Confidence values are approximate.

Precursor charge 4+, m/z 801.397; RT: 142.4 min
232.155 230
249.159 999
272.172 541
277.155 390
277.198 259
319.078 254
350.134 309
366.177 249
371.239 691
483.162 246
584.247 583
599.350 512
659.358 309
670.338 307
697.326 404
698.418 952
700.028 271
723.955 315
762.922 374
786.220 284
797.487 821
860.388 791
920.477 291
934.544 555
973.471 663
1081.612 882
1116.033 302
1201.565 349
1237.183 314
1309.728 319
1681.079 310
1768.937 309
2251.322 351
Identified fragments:
- 272.172: y2 +PR
- 371.239: y3 +V
- 599.350: y5 +VE
- 698.418: y6 +V
- 797.487: y7 +V
- 934.544: y8 +H
- 1081.612: y9 +F
- 277.155: b2 +YI
- 860.388: b7
- 973.471: b8 +I
- 1201.565: b10 +PM
- 249.159: a2
- 350.134: internal-YAD
- 366.177: internal-HDI
Suggested sequence: YISPFHDIPMYADESQNIFHVVVEVPR, 0.90
Modified residues: none | Matched intensity: 59% | Bond coverage: 11 of 26 | Taxon: Sparus aurata | Observed mass: 3201.559 Da | Stretches of unproven order: Y1-I2, S3-D7, P9-M10, Y11-I18, V23-E24, P26-R27

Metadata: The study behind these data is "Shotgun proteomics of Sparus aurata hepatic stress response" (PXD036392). Sample origin: Sparus aurata. Recorded for this sample: material: liver; trial: net handling; time: 45 days. Protease for the digest: trypsin. Instrument = Q Exactive.